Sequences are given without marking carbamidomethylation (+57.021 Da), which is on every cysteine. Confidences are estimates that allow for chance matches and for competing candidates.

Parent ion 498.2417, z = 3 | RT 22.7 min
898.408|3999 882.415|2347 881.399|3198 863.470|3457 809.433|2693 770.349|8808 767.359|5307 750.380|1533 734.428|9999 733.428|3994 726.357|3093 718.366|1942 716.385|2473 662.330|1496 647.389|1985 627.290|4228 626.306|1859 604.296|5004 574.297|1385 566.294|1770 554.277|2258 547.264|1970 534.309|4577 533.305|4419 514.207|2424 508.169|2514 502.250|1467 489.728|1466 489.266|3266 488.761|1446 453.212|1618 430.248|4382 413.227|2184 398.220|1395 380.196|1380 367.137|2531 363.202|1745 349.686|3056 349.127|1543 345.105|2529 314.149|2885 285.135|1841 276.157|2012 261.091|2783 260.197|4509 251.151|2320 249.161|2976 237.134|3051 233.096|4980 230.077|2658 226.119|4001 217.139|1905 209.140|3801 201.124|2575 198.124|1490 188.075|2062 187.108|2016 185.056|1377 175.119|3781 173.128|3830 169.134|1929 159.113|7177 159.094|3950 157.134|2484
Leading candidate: LFHNDVYDNDIK
Match probability: 99%
Monoisotopic mass: 1491.6994 Da; Error: +2.6 ppm; Matched intensity: 16%; Cleavages seen: 6 of 11; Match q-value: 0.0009; Measured neutral mass: 1491.703 Da
What each peak is: 260.197: y2 | 314.149: b5 2+ | 398.220: b3 | 489.266: y4 | 604.296: y5 | 627.290: b5 | 726.357: b6 | 767.359: y6

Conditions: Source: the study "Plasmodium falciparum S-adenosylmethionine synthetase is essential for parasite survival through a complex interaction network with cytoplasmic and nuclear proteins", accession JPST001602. Recorded for this sample: organism: Plasmodium falciparum; strain: NF54; extract: streptavidin pull-down of biotinylated proteins; method: nanoLC-MS/MS Orbitrap Exploris 480 DDA positive mode. Enzyme used for proteolysis: trypsin. The spectra were recorded with HCD fragmentation.